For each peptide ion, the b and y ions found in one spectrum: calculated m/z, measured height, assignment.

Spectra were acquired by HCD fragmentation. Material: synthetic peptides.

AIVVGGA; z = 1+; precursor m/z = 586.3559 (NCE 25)
147.076 / 3.0 (y(2)+),
185.128 / 8.0 (b(2)+),
204.098 / 4.0 (y(3)+),
284.197 / 75.0 (b(3)+),
303.166 / 87.0 (y(4)+),
383.265 / 100.0 (b(4)+),
402.235 / 34.0 (y(5)+),
440.287 / 64.0 (b(5)+),
497.308 / 41.0 (b(6)+)

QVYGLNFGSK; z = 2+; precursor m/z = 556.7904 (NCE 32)
147.113 / 15.0 (y(1)+),
228.134 / 20.0 (b(2)+),
234.145 / 10.0 (y(2)+),
291.166 / 28.0 (y(3)+),
391.198 / 3.0 (b(3)+),
438.235 / 25.0 (y(4)+),
443.227 / 30.0 (y(8)++),
448.219 / 4.0 (b(4)+),
552.278 / 40.0 (y(5)+),
665.362 / 19.0 (y(6)+),
722.383 / 74.0 (y(7)+),
885.446 / 100.0 (y(8)+),
966.468 / 2.0 (b(9)+),
984.515 / 6.0 (y(9)+)

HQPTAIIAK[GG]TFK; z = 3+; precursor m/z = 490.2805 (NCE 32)
147.113 / 24.0 (y(1)+),
232.616 / 2.0 (b(4)++),
266.125 / 69.0 (b(2)+),
294.181 / 11.0 (y(2)+),
324.677 / 3.0 (b(6)++),
354.706 / 3.0 (y(5)++),
395.229 / 26.0 (y(3)+),
411.248 / 7.0 (y(6)++),
464.225 / 5.0 (b(4)+),
535.262 / 93.0 (b(5)+),
637.367 / 42.0 (y(4)+),
648.346 / 79.0 (b(6)+),
708.404 / 100.0 (y(5)+),
761.430 / 9.0 (b(7)+),
821.488 / 59.0 (y(6)+),
832.468 / 4.0 (b(8)+),
934.572 / 6.0 (y(7)+),
1005.609 / 2.0 (y(8)+)

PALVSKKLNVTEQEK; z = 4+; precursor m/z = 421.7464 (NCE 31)
147.113 / 65.0 (y(1)+),
169.097 / 78.0 (b(2)+),
276.155 / 27.0 (y(2)+),
282.181 / 56.0 (b(3)+),
317.656 / 13.0 (y(5)++),
317.871 / 2.0 (b(9)+++),
350.894 / 5.0 (b(10)+++),
362.739 / 5.0 (b(7)++),
367.190 / 2.0 (y(6)++),
381.250 / 18.0 (b(4)+),
384.576 / 11.0 (b(11)+++),
404.214 / 25.0 (y(3)+),
406.235 / 5.0 (y(10)+++),
419.281 / 16.0 (b(8)++),
470.277 / 3.0 (b(13)+++),
476.303 / 18.0 (b(9)++),
525.837 / 11.0 (b(10)++),
529.642 / 10.0 (y(14)+++),
533.257 / 86.0 (y(4)+),
544.801 / 4.0 (y(9)++),
576.361 / 5.0 (b(11)++),
608.848 / 6.0 (y(10)++),
634.304 / 100.0 (y(5)+),
640.882 / 4.0 (b(12)++),
652.364 / 12.0 (y(11)++),
701.899 / 18.0 (y(12)++),
733.373 / 6.0 (y(6)+),
837.556 / 7.0 (b(8)+)

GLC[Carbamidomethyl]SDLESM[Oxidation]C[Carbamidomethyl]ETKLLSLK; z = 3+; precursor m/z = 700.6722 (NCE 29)
147.113 / 16.0 (y(1)+),
171.113 / 26.0 (b(2)+),
260.197 / 11.0 (y(2)+),
331.143 / 26.0 (b(3)+),
347.229 / 25.0 (y(3)+),
418.175 / 2.0 (b(4)+),
460.313 / 12.0 (y(4)+),
533.202 / 4.0 (b(5)+),
546.310 / 4.0 (y(9)++),
573.397 / 8.0 (y(5)+),
619.828 / 8.0 (y(10)++),
646.286 / 2.0 (b(6)+),
663.344 / 49.0 (y(11)++),
701.492 / 5.0 (y(6)+),
727.865 / 47.0 (y(12)++),
784.407 / 38.0 (y(13)++),
802.540 / 8.0 (y(7)+),
841.921 / 57.0 (y(14)++),
885.437 / 100.0 (y(15)++),
931.582 / 4.0 (y(8)+),
965.452 / 89.0 (y(16)++),
1091.613 / 11.0 (y(9)+),
1238.648 / 4.0 (y(10)+),
1325.680 / 12.0 (y(11)+),
1454.723 / 5.0 (y(12)+)